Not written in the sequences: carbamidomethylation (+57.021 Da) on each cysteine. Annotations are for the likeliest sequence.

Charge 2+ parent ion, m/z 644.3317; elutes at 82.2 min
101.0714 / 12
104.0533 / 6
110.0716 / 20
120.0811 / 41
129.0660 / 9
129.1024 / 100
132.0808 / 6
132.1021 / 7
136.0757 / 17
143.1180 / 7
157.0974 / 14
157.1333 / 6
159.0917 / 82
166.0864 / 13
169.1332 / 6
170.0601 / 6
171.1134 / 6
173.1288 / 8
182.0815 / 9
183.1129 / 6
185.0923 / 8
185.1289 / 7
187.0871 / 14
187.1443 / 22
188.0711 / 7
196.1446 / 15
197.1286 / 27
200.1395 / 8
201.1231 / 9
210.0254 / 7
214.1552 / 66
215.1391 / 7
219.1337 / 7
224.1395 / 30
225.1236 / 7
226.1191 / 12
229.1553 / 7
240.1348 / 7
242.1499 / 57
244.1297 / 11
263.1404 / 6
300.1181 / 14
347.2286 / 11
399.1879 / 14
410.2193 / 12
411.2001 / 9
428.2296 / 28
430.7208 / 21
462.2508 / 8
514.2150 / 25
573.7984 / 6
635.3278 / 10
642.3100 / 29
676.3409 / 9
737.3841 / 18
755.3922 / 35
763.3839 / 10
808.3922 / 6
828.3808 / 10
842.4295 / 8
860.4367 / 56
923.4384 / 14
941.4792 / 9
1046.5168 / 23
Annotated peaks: y2 at 219.1337 | y3 at 347.2286 | y4 at 462.2508 | y7 at 763.3839 | y8 at 860.4367 | y8^2 at 430.7208 | y9 at 1046.5168 | b2 at 242.1499 | b3 at 428.2296 | y2-H2O at 201.1231 | y8-H2O at 842.4295 | b2-H2O at 224.1395 | b2-NH3 at 225.1236 | b3-H2O at 410.2193 | b3-NH3 at 411.2001 | b7-H2O at 808.3922 | a1 at 101.0714 | a2 at 214.1552 | p-H2O^2 at 635.3278 | int(PS-CO) at 157.0974 | int(PS) at 185.0923 | int(DK) at 244.1297 | int(PSD) at 300.1181 | int(PSDV) at 399.1879 | int(PSDVD) at 514.2150 | int(PSDVDK) at 642.3100 | imm(W) at 159.0917
Matches:
1. QLWPSDVDKLS 0.99
PTMs: none | Chemical formula: C58H90N14O19 | Intensity explained: 53% | Bond coverage: 6 of 10 | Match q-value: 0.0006 | Protein: 2',3'-cyclic-nucleotide 3'-phosphodiesterase (CNP, P09543) | Observed mass: 1286.649 Da | Termini: one end was not made by the enzyme | Residues the ladder does not order: Q1-L2, S5-V7, L10-S11

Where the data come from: Species of origin: Homo sapiens. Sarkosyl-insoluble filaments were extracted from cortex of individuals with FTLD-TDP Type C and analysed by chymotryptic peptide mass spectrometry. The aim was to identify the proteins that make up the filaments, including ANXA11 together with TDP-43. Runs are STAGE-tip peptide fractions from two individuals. Protein digestion was performed with chymotrypsin. The instrument was Q Exactive Plus, and the fragmentation method was HCD.